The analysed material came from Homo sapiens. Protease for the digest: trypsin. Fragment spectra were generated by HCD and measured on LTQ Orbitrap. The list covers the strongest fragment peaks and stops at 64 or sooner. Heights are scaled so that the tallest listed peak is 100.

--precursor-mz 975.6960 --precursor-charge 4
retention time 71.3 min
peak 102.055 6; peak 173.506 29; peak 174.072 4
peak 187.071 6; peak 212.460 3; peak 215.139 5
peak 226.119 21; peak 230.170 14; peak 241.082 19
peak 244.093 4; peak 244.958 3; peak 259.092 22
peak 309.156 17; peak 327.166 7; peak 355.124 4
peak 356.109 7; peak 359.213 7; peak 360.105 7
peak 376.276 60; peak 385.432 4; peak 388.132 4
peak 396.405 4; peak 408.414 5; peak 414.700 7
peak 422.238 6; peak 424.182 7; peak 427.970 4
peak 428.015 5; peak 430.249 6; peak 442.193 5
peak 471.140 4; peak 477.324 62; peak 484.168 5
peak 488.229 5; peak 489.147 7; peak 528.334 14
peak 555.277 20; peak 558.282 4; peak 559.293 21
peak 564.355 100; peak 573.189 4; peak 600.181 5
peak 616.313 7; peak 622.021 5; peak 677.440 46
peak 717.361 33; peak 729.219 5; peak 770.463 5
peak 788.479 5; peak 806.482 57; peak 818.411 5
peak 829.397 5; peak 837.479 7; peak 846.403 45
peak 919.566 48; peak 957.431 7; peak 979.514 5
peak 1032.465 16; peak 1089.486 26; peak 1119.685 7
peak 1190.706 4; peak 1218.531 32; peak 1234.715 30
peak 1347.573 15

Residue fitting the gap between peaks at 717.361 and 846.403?
It works out to 129.042, which fits glutamate (E) (residue mass 129.043).

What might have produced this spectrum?
[TMT6plex]-EAEGTEEGGEEEDDEEM[Oxidation]DPQTIDSLIELSTK[TMT6plex] - 99%

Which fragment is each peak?
* 102.055 = imm. E
* 187.071 = int. EG
* 215.139 = int. TI
* 226.119 = int. PQ
* 230.170 = intact tag
* 241.082 = int. EE-H2O
* 244.093 = int. EGG
* 259.092 = int. EE
* 309.156 = int. PQT-H2O
* 327.166 = int. PQT
* 359.213 = b(1)
* 360.105 = int. EDD
* 376.276 = y(1)
* 388.132 = int. EEE
* 430.249 = b(2)
* 442.193 = int. DPQT
* 477.324 = y(2)
* 489.147 = int. EEDD
* 555.277 = int. PQTID
* 559.293 = b(3)
* 564.355 = y(3)
* 616.313 = b(4)
* 677.440 = y(4)
* 717.361 = b(5)
* 806.482 = y(5)
* 818.411 = a(6)
* 837.479 = y(13)++
* 846.403 = b(6)
* 919.566 = y(6)
* 957.431 = b(7)-H2O
* 1032.465 = b(8)
* 1089.486 = b(9)
* 1119.685 = y(8)
* 1218.531 = b(10)
* 1234.715 = y(9)
* 1347.573 = b(11)

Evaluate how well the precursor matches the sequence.
From the calculated m/z, 975.6964, an error of -0.5 ppm follows.

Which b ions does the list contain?
b1, b2, b3, b4, b5, b6, b8, b9, b10 and b11.

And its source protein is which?
Neurosecretory protein VGF (VGF, O15240), residues 431 to 461.